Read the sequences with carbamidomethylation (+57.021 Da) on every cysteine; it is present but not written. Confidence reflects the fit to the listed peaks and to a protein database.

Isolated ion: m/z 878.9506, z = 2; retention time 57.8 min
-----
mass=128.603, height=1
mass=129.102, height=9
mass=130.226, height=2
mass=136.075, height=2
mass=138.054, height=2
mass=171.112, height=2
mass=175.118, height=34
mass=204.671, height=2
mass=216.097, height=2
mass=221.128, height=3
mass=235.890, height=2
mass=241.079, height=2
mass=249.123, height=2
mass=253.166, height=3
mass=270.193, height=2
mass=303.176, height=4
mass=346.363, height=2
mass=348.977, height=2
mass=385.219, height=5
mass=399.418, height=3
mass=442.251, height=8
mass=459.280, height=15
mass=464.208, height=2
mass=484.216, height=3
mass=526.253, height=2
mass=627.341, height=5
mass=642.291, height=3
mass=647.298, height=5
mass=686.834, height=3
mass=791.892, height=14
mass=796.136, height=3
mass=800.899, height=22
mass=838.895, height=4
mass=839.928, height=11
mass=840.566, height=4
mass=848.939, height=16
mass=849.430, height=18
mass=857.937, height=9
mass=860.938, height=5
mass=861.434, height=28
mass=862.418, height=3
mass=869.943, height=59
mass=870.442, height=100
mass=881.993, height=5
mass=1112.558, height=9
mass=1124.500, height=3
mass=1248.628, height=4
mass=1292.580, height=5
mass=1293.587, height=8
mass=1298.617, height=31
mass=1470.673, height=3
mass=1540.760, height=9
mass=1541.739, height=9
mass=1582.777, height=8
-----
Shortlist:
1) IRDLENELEADQRR (99%)
Molecular formula: C71H121N25O27; Monoisotopic mass: 1755.8864 Da; Precursor error: +0.2 ppm; Matched intensity: 57%; Cleavages seen: 7 of 13; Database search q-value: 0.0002; Protein: Paramyosin (MEDL_24660, A0A8S3RM96); Position in protein: 746-759; Stretches of unproven order: I1-R2, L4-E5, N6-E7, L8-E9, A10-D11, Q12-R13
Fragment ions: 175.118 [y1], 253.166 [b2-NH3], 270.193 [b2], 385.219 [b3], 442.251 [y3-NH3], 459.280 [y3], 627.341 [b5], 686.834 [y11 2+], 791.892 [b13 2+], 869.943 [prec-H2O 2+], 870.442 [b7], 1112.558 [b9], 1298.617 [b11], 1470.673 [y12-NH3], 1582.777 [b13]

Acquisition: Sample origin: Mytilus edulis. Experimental condition: material: digestive gland mitochondria; extract: phosphoprotein enrichment; treatment: hypoxia-reoxygenation (10 min anoxia, 15 min reoxygenation). Proteolysis was carried out with trypsin. Instrument used: Q Exactive.